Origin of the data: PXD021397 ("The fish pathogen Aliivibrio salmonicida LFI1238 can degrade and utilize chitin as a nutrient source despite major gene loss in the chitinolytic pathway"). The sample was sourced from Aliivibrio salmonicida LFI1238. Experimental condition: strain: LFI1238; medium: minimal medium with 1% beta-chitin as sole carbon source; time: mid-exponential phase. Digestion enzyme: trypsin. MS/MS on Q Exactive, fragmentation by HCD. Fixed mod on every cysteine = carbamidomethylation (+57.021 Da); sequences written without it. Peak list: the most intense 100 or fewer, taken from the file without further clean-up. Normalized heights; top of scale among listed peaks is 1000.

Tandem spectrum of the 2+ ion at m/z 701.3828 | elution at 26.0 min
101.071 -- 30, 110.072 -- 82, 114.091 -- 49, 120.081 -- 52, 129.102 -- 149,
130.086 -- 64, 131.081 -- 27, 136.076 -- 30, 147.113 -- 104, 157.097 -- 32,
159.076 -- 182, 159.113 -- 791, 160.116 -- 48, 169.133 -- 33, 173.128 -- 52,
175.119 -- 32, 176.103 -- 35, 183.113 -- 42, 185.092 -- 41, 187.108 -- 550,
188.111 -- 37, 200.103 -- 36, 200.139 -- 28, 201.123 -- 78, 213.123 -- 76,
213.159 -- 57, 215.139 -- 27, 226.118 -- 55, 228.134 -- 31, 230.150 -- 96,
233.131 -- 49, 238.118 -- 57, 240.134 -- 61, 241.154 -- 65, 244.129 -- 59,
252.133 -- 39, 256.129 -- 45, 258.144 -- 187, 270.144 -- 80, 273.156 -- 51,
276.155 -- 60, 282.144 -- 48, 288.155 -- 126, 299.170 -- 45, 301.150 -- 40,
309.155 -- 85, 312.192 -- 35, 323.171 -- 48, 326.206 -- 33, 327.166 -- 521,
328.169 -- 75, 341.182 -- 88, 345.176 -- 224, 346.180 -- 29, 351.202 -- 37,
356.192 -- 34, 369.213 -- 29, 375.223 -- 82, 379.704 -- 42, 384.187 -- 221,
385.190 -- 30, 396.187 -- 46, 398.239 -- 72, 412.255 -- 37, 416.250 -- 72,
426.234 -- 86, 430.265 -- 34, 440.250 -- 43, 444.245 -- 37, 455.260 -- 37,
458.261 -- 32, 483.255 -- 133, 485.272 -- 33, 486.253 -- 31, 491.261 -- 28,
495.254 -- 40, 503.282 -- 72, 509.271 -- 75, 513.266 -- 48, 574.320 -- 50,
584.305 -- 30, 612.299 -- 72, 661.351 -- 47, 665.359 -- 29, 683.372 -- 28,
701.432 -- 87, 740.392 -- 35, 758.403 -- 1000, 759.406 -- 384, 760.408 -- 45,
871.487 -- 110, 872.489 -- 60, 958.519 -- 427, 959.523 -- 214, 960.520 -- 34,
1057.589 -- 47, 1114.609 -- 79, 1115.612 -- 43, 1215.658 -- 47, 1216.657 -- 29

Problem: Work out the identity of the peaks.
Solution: 101.071 -> Imm-Q, 129.102 -> y1-H2O, 130.086 -> y1-NH3, 131.081 -> internal TG-CO, 147.113 -> y1, 157.097 -> internal GV, 159.076 -> internal TG, 159.113 -> a2, 160.116 -> a2 isotope, 173.128 -> internal VT-CO, 183.113 -> internal VT-H2O, 185.092 -> internal PS, 187.108 -> b2, 188.111 -> b2 isotope, 200.103 -> internal AQ, 200.139 -> internal QV-CO, 201.123 -> internal VT, 226.118 -> internal GVS-H2O, 228.134 -> internal QV, 238.118 -> internal PSA-H2O, 244.129 -> internal GVS, 256.129 -> internal PSA, 258.144 -> y2-H2O, 270.144 -> b3-H2O, 276.155 -> y2, 288.155 -> b3, 299.170 -> internal AQV, 327.166 -> b4-H2O, 328.169 -> b4-H2O isotope, 345.176 -> b4, 346.180 -> b4 isotope, 369.213 -> internal LPSA, 375.223 -> y3, 379.704 -> y7^2+, 384.187 -> internal PSAQ, 385.190 -> internal PSAQ isotope, 416.250 -> a5, 426.234 -> b5-H2O, 444.245 -> b5, 483.255 -> internal PSAQV, 485.272 -> y4-H2O, 486.253 -> y4-NH3, 503.282 -> y4, 513.266 -> b6-H2O, 574.320 -> y5, 612.299 -> internal PSAQVE, 661.351 -> y6, 740.392 -> y7-H2O, 758.403 -> y7, 759.406 -> y7 isotope, 760.408 -> y7 2nd isotope, 871.487 -> y8, 872.489 -> y8 isotope, 958.519 -> y9, 959.523 -> y9 isotope, 960.520 -> y9 2nd isotope, 1057.589 -> y10, 1114.609 -> y11, 1115.612 -> y11 isotope, 1215.658 -> y12, 1216.657 -> y12 isotope

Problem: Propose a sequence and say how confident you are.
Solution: SVTGVSLPSAQVEK (confident)

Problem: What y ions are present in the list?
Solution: y1, y2, y3, y4, y5, y6, y7, y8, y9, y10, y11 and y12.

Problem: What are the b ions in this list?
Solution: b2, b3, b4 and b5.